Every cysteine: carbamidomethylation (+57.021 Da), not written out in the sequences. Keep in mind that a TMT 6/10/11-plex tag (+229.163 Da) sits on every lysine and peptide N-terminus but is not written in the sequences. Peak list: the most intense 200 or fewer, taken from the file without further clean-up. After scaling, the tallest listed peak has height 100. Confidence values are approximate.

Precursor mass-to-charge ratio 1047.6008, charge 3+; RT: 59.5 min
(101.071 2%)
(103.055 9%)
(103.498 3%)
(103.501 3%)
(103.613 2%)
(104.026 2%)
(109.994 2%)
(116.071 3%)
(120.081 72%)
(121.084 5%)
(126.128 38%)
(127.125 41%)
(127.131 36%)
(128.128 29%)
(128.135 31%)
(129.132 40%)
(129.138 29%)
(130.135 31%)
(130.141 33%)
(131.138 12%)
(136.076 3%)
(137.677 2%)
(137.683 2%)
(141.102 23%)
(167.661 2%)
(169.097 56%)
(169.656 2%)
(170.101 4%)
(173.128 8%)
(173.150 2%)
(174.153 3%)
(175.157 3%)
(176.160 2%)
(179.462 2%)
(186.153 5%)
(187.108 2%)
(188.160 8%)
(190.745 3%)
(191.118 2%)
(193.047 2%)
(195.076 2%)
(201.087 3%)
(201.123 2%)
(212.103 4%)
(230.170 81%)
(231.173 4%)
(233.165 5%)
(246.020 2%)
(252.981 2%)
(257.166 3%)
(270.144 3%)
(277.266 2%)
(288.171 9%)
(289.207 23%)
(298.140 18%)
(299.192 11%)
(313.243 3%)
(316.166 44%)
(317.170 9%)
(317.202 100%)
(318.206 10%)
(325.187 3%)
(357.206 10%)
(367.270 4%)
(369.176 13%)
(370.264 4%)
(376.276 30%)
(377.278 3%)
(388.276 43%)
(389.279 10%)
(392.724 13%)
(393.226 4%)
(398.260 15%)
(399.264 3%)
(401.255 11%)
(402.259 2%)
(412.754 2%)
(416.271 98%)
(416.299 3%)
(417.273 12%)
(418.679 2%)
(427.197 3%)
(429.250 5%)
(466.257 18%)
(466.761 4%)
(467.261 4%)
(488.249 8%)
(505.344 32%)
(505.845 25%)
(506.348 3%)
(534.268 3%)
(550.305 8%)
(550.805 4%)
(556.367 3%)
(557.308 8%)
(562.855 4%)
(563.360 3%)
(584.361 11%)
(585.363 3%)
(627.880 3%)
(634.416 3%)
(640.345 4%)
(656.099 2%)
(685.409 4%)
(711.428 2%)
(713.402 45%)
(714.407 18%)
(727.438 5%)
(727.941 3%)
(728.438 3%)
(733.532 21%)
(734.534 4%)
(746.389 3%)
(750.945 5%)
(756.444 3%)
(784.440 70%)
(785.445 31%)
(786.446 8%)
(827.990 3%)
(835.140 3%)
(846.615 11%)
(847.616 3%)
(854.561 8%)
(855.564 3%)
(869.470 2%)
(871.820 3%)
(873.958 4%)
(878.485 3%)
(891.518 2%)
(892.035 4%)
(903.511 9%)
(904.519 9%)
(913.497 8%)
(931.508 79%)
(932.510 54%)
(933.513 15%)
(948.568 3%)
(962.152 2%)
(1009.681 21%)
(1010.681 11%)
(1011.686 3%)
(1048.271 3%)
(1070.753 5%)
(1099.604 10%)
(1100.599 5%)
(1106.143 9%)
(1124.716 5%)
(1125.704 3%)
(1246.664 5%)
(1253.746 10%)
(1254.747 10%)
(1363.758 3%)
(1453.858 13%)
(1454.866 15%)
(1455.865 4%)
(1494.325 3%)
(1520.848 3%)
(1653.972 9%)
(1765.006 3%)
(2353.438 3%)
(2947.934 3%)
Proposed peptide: SVPAEAFPAFLQTVSLEDYLKK - almost certain
Mods: only the fixed ones | Elemental formula: C139[13C]12H237N28[15N]3O40 | Calculated mass: 3139.7778 Da | Precursor error: +0.9 ppm | Backbone bonds with an ion: 17 of 21 | Residues whose order the peaks leave open: P3-A4, P8-A9, T13-V14, S15-L16
Ions assigned: 101.071 is Q immonium | 120.081 is F immonium | 121.084 is F immonium iso1 | 126.128 is reporter | 127.125 is reporter | 127.131 is reporter | 128.128 is reporter | 128.135 is reporter | 129.132 is reporter | 129.138 is reporter | 130.135 is reporter | 130.141 is reporter | 131.138 is reporter | 136.076 is Y immonium | 141.102 is internal PA-CO | 169.097 is internal PA | 170.101 is internal PA iso1 | 173.128 is internal TV-CO | 187.108 is internal VS | 201.087 is internal AE | 201.123 is internal TV | 230.170 is intact tag | 231.173 is intact tag iso1 | 289.207 is a1 | 298.140 is internal PAE | 316.166 is internal AFP | 317.170 is internal AFP iso1 | 317.202 is b1 | 318.206 is b1 iso1 | 367.270 is y2^2 | 369.176 is internal PAEA | 376.276 is y1 | 377.278 is y1 iso1 | 388.276 is a2 | 389.279 is a2 iso1 | 398.260 is b2-H2O | 399.264 is b2-H2O iso1 | 416.271 is b2 | 417.273 is b2 iso1 | 429.250 is internal PAFL | 505.344 is y4^2 | 505.845 is y4^2 iso1 | 506.348 is y4^2 iso2 | 556.367 is a4 | 557.308 is internal PAFLQ | 562.855 is y5^2 | 563.360 is y5^2 iso1 | 584.361 is b4 | 585.363 is b4 iso1 | 634.416 is internal YLK | 685.409 is a5 | 713.402 is b5 | 714.407 is b5 iso1 | 727.438 is y8^2 | 727.941 is y8^2 iso1 | 728.438 is y8^2 iso2 | 733.532 is y2 | 734.534 is y2 iso1 | 756.444 is a6 | 784.440 is b6 | 785.445 is b6 iso1 | 786.446 is b6 iso2 | 846.615 is y3 | 847.616 is y3 iso1 | 891.518 is y11^2 | 903.511 is a7 | 904.519 is a7 iso1 | 913.497 is b7-H2O | 931.508 is b7 | 932.510 is b7 iso1 | 933.513 is b7 iso2 | 1009.681 is y4 | 1010.681 is y4 iso1 | 1011.686 is y4 iso2 | 1099.604 is b9 | 1100.599 is b9 iso1 | 1124.716 is y5 | 1246.664 is b10 | 1253.746 is y6 | 1254.747 is y6 iso1 | 1453.858 is y8 | 1454.866 is y8 iso1 | 1455.865 is y8 iso2 | 1653.972 is y10 | 1765.006 is y11-NH3

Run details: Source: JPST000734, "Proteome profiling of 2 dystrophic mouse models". The specimen is from Mus musculus. The sample: strain: C57BL/6 background; material: tibialis anterior muscle; health: mixed: healthy and Duchenne muscular dystrophy models; multiplexed genotypes: wild type, mdx, mdx52 (3 mice each); fraction: IEF fraction 63. The enzyme used for digestion was trypsin. The mass spectrometer used was Q Exactive, with HCD as the fragmentation method.